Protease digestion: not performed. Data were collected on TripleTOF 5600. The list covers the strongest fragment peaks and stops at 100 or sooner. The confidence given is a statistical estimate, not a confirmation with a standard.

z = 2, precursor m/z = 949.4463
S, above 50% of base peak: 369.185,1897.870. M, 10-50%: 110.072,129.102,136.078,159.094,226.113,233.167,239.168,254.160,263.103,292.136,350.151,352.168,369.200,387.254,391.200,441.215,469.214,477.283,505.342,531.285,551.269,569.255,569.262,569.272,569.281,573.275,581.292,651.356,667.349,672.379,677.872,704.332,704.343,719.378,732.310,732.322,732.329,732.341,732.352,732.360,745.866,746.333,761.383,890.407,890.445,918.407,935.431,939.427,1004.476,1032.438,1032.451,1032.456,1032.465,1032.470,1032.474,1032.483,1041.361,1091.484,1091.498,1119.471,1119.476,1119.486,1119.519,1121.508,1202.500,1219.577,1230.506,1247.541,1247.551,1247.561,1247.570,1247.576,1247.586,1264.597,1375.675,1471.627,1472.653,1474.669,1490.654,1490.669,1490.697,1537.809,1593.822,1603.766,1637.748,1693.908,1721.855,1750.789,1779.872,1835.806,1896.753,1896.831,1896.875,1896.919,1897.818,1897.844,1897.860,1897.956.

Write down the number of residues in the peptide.
A total of 15 residues.

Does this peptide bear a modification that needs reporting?
No modifications to list.

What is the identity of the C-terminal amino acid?
E, glutamate.

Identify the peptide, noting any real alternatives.
RPDAEYWNSQKDFLE, 99%

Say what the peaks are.
1897.870 -> precursor+ | 369.185 -> b3+ | 254.160 -> b2+ | 1032.451 -> b8+ | 704.332 -> a6+ | 569.272 -> b5+ | 1472.653 -> b12-H2O+ | 890.407 -> a7+ | 159.094 -> Imm-W | 1637.748 -> b13+ | 1247.541 -> b10+ | 732.329 -> b6+ | 1091.484 -> a9+ | 651.356 -> y5+ | 1490.669 -> b12+ | 918.407 -> b7+ | 1750.789 -> b14+ | 1375.675 -> b11+ | 1230.506 -> b10-NH3+ | 1119.486 -> b9+ | 352.168 -> b3-NH3+ | 761.383 -> y6-H2O+ | 136.078 -> Imm-Y | 551.269 -> b5-H2O+